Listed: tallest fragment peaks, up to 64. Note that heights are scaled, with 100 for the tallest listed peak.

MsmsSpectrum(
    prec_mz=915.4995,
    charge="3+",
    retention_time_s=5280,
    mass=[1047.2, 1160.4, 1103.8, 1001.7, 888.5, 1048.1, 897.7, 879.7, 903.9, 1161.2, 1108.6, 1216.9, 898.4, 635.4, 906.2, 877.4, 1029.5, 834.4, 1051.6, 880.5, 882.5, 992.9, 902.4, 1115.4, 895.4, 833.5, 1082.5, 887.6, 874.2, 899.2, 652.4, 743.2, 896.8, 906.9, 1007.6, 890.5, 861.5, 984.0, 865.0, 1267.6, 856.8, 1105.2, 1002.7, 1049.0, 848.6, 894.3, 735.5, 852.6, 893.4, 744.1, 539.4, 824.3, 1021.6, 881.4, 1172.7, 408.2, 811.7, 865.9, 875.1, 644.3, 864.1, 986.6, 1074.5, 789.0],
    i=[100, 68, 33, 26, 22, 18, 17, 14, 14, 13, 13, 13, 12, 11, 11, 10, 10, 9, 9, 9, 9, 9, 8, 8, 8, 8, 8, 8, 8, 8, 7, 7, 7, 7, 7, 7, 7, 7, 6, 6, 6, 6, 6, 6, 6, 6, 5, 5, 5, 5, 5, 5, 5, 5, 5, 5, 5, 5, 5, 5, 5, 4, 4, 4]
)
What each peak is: 986.6 y10 | 834.4 y16²⁺ | 877.4 y17²⁺ | 1047.2 y20²⁺ | 1103.8 y21²⁺ | 1160.4 y22²⁺ | 1216.9 y23²⁺ | 539.4 b5 | 652.4 b6 | 1029.5 b19²⁺ | 898.4 y9-NH3 | 408.2 b4-H2O | 635.4 b6-NH3
Top hit: NPTILLPNQSDDISHLALDIGGSLIK (confidence 90%)
Mods: none
Intensity explained: 41%
Bonds covered: 8 of 25
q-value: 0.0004
Residues whose order the peaks leave open: N1-T3, P7-Q9, D11-L16, A17-D19, I20-K26

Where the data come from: The peptides come from proteins digested with trypsin. Ion dissociation was performed by CID. Fragment tolerance: 0.5 m/z.